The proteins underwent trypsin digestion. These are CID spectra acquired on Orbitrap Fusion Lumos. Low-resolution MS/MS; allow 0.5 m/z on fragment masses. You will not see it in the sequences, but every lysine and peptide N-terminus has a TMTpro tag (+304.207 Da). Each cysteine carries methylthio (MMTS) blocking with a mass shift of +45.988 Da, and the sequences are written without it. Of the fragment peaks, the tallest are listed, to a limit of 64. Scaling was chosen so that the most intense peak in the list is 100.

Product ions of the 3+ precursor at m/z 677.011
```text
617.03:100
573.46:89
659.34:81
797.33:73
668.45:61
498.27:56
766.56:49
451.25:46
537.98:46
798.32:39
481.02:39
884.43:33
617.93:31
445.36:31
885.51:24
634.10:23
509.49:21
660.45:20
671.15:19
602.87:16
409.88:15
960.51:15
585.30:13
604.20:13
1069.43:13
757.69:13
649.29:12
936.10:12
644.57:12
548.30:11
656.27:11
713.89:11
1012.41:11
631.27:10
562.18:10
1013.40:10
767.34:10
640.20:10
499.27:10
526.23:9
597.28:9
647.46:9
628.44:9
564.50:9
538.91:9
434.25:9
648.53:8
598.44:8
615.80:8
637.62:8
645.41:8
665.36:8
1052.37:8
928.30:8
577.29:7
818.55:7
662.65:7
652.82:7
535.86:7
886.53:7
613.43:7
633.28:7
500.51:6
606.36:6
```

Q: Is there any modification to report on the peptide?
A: No modification to report.

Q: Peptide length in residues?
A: It contains 18 residues.

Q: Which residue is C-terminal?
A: Residue: arginine (R).

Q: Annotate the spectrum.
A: {"498.27": "y4", "499.27": "y4+i", "537.98": "b9²⁺", "564.50": "b10-H2O²⁺", "573.46": "b10²⁺", "585.30": "y5", "606.36": "y13²⁺", "617.03": "b11²⁺", "665.36": "b12²⁺", "713.89": "b13-H2O²⁺", "766.56": "b14²⁺", "797.33": "y7", "798.32": "y7+i", "818.55": "b5", "884.43": "y8", "960.51": "b7", "1012.41": "y10", "1069.43": "y11"}

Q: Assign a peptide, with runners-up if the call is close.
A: {"LEAAEAAGGASPDSPPER": 0.99}

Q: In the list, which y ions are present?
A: y4, y5, y7, y8, y10, y11 and y13.

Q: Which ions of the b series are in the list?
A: b5, b7, b9, b10, b11, b12 and b14.